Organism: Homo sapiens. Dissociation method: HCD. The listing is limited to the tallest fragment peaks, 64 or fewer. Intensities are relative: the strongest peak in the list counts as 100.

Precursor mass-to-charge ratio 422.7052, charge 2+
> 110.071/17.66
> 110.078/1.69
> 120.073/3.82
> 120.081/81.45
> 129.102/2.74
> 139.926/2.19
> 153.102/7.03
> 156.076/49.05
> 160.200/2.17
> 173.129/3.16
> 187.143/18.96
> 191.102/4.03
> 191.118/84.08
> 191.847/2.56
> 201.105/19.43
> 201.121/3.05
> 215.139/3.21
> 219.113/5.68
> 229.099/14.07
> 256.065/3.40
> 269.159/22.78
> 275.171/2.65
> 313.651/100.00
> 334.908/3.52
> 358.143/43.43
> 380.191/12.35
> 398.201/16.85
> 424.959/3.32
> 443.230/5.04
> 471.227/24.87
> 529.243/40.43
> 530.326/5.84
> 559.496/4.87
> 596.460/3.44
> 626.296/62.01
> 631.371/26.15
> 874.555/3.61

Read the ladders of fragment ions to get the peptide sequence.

Precursor record: m/z 422.7052 | charge 2+ | neutral mass 843.396 Da.

The y series is read from the C-terminus and starts from water plus a proton (19.018):
y1 156.076: +137.058 = H
y2 269.159: +113.083 = L/I
y3 398.201: +129.042 = E
y4 529.243: +131.042 = M
y5 626.296: +97.053 = P
Gap between the last y ion and the whole peptide (MH+): 218.11 = a gap that could be A + F

What the steps support is [218.11]PMELH; they leave the rest open. Any L could be I.

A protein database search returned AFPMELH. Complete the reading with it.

Gap 218.11 -> AF (218.106)
Total: 843.395 Da calculated, 843.396 Da from the precursor.

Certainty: 99%
Ion assignments: 110.071 = Imm-H, 120.081 = Imm-F, 156.076 = y1, 191.118 = a2, 201.105 = b2-H2O, 219.113 = b2, 229.099 = int PM, 269.159 = y2, 313.651 = y5 2+, 358.143 = int PME, 380.191 = y3-H2O, 398.201 = y3, 471.227 = int PMEL, 529.243 = y4, 626.296 = y5